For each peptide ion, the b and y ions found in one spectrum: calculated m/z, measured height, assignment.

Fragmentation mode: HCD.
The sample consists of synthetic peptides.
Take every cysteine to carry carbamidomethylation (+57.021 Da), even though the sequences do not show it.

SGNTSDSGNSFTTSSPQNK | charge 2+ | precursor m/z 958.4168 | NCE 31
145.061|5 b2
147.113|3 y1
259.104|14 b3
261.156|22 y2
360.151|18 b4
389.214|4 y3
447.183|4 b5
486.267|100 y4
562.210|8 b6
573.299|37 y5
660.331|25 y6
761.379|36 y7
862.427|36 y8
907.339|7 b10
1009.495|23 y9
1096.527|21 y10
1210.570|12 y11
1267.591|28 y12
1354.623|25 y13
1469.650|21 y14
1556.682|20 y15
1657.730|3 y16

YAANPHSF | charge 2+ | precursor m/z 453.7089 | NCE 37
166.086|67 y1
253.118|27 y2
306.145|5 b3
390.177|37 y3
487.230|100 y4
654.299|5 b6
672.310|11 y6
743.347|8 y7

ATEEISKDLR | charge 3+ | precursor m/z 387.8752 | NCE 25
173.092|21 b2
175.119|6 y1
266.166|2 y4^2
288.203|100 y2
309.682|8 y5^2
366.224|16 y6^2
380.198|1 b7^2
403.230|13 y3
430.745|25 y7^2
431.177|1 b4
495.267|72 y8^2
531.325|9 y4
545.791|93 y9^2
618.357|44 y5
731.441|20 y6
860.484|13 y7
989.526|1 y8

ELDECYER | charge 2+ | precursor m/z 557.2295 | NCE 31
175.119|28 y1
243.134|8 b2
304.162|25 y2
314.131|6 y4^2
467.225|39 y3
627.255|70 y4
756.298|48 y5
871.325|100 y6
984.409|3 y7

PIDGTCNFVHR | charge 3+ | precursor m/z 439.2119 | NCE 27
156.593|6 y2^2
175.119|34 y1
206.127|5 y3^2
211.144|20 b2
279.661|10 y4^2
312.178|70 y2
326.171|13 b3
336.682|5 y5^2
383.193|6 b4
411.246|84 y3
416.698|14 y6^2
467.222|11 y7^2
484.240|17 b5
495.732|34 y8^2
553.246|100 y9^2
558.315|41 y4
609.788|36 y10^2
644.271|8 b6
672.358|36 y5
758.314|18 b7
832.388|16 y6
905.382|4 b8
933.436|2 y7
990.457|6 y8
1105.484|5 y9